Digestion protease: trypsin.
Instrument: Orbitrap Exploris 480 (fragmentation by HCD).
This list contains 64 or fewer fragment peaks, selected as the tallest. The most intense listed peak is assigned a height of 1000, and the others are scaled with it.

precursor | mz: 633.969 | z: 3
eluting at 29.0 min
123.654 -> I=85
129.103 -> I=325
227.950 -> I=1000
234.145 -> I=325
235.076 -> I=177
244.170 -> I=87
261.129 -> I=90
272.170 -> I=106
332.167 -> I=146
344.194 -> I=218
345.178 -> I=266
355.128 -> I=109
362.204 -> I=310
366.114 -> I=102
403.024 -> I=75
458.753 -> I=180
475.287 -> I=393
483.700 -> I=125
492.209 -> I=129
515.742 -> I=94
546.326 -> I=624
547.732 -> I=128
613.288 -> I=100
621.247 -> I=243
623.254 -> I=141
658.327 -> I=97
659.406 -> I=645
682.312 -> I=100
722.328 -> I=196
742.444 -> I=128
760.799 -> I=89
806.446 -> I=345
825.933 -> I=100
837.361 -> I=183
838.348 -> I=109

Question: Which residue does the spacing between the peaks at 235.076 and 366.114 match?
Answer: Observed 131.038, residue mass 131.040, matched to methionine (M).

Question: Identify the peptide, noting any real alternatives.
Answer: M[Oxidation]SMKEVDEQM[Oxidation]LAIQSK (confidence 95%)

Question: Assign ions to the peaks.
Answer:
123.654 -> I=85 [n/a]
129.103 -> I=325 [y1-H2O]
227.950 -> I=1000 [n/a]
234.145 -> I=325 [y2]
235.076 -> I=177 [b2]
244.170 -> I=87 [n/a]
261.129 -> I=90 [int(M[Oxidation]L)]
272.170 -> I=106 [n/a]
332.167 -> I=146 [int(M[Oxidation]LA)]
344.194 -> I=218 [y3-H2O]
345.178 -> I=266 [y3-NH3]
355.128 -> I=109 [n/a]
362.204 -> I=310 [y3]
366.114 -> I=102 [b3]
403.024 -> I=75 [n/a]
458.753 -> I=180 [y8-H2O++]
475.287 -> I=393 [y4]
483.700 -> I=125 [b8++]
492.209 -> I=129 [n/a]
515.742 -> I=94 [n/a]
546.326 -> I=624 [y5]
547.732 -> I=128 [b9++]
613.288 -> I=100 [n/a]
621.247 -> I=243 [b10++]
623.254 -> I=141 [b5]
658.327 -> I=97 [b6-CH4SO]
659.406 -> I=645 [y6]
682.312 -> I=100 [n/a]
722.328 -> I=196 [b6]
742.444 -> I=128 [y7-CH4SO]
760.799 -> I=89 [n/a]
806.446 -> I=345 [y7]
825.933 -> I=100 [n/a]
837.361 -> I=183 [n/a]
838.348 -> I=109 [n/a]

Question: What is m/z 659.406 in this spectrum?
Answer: m/z: 659.406 | Ion: y6 | Description: the last 6 residues (LAIQSK), charge 1+

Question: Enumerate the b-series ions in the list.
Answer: b2, b3, b5, b6, b8, b9 and b10.

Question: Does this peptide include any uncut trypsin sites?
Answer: The missed-cleavage count is 1, with no cut after K4.

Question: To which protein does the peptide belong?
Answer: Tubulin beta-3 chain (Tubb3, Q9ERD7, Mus musculus), residues 321 to 336.